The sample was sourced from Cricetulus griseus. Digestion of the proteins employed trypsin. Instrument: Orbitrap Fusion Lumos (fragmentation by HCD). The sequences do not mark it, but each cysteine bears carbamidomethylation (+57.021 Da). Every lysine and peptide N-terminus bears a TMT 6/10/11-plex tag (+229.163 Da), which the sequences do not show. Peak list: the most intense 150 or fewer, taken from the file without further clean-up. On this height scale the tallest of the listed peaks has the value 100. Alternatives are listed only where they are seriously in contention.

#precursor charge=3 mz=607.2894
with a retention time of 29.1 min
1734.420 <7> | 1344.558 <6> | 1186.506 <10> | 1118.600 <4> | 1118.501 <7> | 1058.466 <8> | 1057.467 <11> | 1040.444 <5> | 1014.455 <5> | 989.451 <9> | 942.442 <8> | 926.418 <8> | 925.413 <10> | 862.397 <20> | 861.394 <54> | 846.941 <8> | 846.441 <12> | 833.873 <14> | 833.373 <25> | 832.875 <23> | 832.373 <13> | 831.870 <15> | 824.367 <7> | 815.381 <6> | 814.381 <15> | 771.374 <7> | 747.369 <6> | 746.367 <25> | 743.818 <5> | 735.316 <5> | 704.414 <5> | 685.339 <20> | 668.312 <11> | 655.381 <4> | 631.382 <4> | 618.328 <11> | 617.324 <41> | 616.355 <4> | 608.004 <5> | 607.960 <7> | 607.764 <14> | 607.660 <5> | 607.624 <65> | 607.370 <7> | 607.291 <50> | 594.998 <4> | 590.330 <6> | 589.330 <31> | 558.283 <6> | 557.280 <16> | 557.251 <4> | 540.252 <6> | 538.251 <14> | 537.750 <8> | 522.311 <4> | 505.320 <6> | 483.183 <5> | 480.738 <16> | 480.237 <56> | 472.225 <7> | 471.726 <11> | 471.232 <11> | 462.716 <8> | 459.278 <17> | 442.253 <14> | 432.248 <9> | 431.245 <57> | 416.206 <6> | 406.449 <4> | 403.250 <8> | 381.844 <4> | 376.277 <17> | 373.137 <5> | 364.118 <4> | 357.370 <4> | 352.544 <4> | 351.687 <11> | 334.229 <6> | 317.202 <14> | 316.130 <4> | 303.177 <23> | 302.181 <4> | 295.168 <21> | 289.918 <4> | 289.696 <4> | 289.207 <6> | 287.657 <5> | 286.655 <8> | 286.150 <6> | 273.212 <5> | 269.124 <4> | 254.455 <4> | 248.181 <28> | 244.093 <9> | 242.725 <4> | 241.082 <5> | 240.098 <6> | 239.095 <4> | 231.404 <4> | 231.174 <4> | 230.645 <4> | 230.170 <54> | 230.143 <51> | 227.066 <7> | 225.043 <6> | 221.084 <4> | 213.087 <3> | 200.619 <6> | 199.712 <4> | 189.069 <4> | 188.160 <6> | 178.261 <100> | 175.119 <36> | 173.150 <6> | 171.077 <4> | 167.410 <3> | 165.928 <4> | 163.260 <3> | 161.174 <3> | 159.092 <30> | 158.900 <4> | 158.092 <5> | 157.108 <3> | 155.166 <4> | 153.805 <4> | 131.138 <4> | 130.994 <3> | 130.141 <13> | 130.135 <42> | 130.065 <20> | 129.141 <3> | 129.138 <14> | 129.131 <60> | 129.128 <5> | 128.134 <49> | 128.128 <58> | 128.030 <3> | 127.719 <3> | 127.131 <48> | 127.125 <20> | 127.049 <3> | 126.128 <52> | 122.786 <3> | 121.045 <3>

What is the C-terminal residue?
R, that is, arginine.

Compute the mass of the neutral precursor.
1818.846 Da, from (m/z − 1.00728) × 3.

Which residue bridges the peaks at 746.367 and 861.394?
They sit 115.027 apart, and that matches aspartate (D) (residue mass 115.027).

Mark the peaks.
126.128 reporter ion, 127.125 reporter ion, 127.131 reporter ion, 128.128 reporter ion, 128.134 reporter ion, 129.128 reporter ion, 129.131 reporter ion, 129.138 reporter ion, 129.141 reporter ion, 130.135 reporter ion, 130.141 reporter ion, 131.138 reporter ion, 157.108 y(1)-H2O, 158.092 y(1)-NH3, 159.092 immonium W, 175.119 y(1), 230.143 y(3)++, 230.170 cleaved tag, 230.645 y(3)++ iso1, 231.174 cleaved tag iso1, 244.093 internal-DQ, 286.150 y(2)-NH3, 289.207 a(1), 303.177 y(2), 316.130 internal-WE, 317.202 b(1), 351.687 y(5)++, 373.137 internal-EDQ, 403.250 a(2), 416.206 y(6)++, 431.245 b(2), 432.248 b(2) iso1, 442.253 y(3)-NH3, 459.278 y(3), 471.232 y(7)-H2O++, 471.726 y(7)-NH3++, 472.225 y(7)-NH3++ iso1, 480.237 y(7)++, 480.738 y(7)++ iso1, 537.750 y(8)++, 557.280 y(4)-NH3, 558.283 y(4)-NH3 iso1, 589.330 a(3), 590.330 a(3) iso1, 607.291 prec+++, 607.624 prec+++ iso1, 607.960 prec+++ iso2, 617.324 b(3), 618.328 b(3) iso1, 685.339 y(5)-NH3, 743.818 y(11)-NH3++, 746.367 b(4), 747.369 b(4) iso1, 814.381 y(6)-NH3, 815.381 y(6)-NH3 iso1, 861.394 b(5), 862.397 b(5) iso1, 942.442 y(7)-NH3, 989.451 b(6), 1057.467 y(8)-NH3, 1058.466 y(8)-NH3 iso1, 1118.501 b(7), 1186.506 y(9)-NH3, 1344.558 b(9)-NH3

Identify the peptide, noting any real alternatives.
SNWEDQEQDRQR
Reliability: 99%
Also possible: n/a

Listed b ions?
b1, b2, b3, b4, b5, b6 and b7.

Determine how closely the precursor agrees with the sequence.
The theoretical value, m/z 607.2889, yields a relative error of +0.9 ppm.

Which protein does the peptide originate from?
DnaJ homolog subfamily B member 6 (LOC100758507, A0A9J7H5T8), residues 307 to 318 (shared; other genes: 1).

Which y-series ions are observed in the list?
y1, y2, y3, y5, y6, y7 and y8.